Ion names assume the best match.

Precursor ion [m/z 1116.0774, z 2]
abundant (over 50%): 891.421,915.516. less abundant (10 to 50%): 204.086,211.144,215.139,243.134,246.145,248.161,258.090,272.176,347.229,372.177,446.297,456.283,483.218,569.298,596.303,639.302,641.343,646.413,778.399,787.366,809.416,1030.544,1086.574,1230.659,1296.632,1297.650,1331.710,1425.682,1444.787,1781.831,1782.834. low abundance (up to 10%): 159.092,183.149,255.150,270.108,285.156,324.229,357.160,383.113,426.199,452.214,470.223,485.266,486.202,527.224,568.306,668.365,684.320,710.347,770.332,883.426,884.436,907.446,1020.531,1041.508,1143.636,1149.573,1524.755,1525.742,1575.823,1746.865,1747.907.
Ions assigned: 248.161 [y2 +TK], 347.229 [y3 +V], 446.297 [y4 +V], 646.413 [y6 +SI], 915.516 [y9 +PGD], 1030.544 [y10 +D], 1143.636 [y11 +L], 1230.659 [y12 +S], 1331.710 [y13 +T], 1444.787 [y14 +L], 1575.823 [y15 +M], 243.134 [b2 +LE], 372.177 [b3 +E], 485.266 [b4 +L], 787.366 [b7 +GNM], 639.302 [b6-NH3], 770.332 [b7-NH3], 883.426 [b8-NH3], 215.139 [a2], 270.108 [int DPG], 285.156 [int LGN], 470.223 [int PGDSI], 884.436 [b8-NH3 M+1]
Sequence: LEELGNMLTSLDPGDSIVVTK, 99%
Elemental formula: C96H163N23O35S | Calculated mass: 2230.1403 Da | Matched intensity: 43%

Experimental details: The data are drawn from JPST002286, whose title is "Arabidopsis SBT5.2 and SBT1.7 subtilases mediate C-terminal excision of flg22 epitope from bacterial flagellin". Experimental condition: organism: Arabidopsis thaliana; strain: Columbia; material: leaf apoplastic fluid; genotype: wild type; extract: Lys-C/trypsin digest. Proteins were cut into peptides with trypsin. How were the spectra acquired? On Q Exactive, using HCD.